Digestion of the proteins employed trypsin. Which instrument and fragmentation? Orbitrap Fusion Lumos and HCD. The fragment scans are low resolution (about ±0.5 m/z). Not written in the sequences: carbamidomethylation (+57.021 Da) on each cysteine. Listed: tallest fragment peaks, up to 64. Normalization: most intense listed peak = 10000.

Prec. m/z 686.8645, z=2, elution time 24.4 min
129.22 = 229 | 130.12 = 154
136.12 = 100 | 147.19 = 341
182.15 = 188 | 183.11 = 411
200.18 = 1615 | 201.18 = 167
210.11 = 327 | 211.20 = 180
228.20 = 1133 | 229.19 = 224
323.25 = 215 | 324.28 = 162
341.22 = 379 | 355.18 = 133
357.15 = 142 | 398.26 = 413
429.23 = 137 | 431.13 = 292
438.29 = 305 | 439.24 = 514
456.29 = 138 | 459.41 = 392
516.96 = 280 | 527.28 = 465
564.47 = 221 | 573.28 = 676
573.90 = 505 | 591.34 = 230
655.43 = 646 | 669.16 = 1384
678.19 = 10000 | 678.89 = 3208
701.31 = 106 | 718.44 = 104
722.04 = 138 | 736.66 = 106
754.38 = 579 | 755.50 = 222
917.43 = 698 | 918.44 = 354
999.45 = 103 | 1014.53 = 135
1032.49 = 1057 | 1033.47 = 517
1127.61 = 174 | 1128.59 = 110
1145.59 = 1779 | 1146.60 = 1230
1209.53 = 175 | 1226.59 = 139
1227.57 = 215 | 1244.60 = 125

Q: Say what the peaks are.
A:
- 147.19: y1 +K
- 398.26: y4 +GGH
- 527.28: y5 +E
- 655.43: y6 +K
- 754.38: y7 +V
- 917.43: y8 +Y
- 459.41: y8^2
- 1032.49: y9 +D
- 1145.59: y10 +L
- 573.28: y10^2
- 228.20: b2 +QV
- 456.29: b4 +LD
- 718.44: b6 +YV
- 129.22: y1-H2O
- 1127.61: y10-H2O
- 564.47: y10-H2O^2
- 1227.57: y11-NH3
- 210.11: b2-H2O
- 438.29: b4-H2O
- 439.24: b4-NH3
- 200.18: a2
- 591.34: a5
- 678.19: p-H2O^2
- 136.12: imm Y
- 755.50: y7 isotope
- 918.44: y8 isotope
- 1033.47: y9 isotope
- 1146.60: y10 isotope

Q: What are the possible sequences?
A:
* QVLDYVKEGGHK	99%

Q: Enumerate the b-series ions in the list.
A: b2, b4 and b6.

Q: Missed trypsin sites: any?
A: The missed-cleavage count is 1, with no cut after K7.

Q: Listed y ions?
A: y1, y4, y5, y6, y7, y8, y9 and y10.

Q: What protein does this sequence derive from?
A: FERM, ARHGEF and pleckstrin domain-containing protein 1 (Farp1, F8VPU2), residues 346 to 357.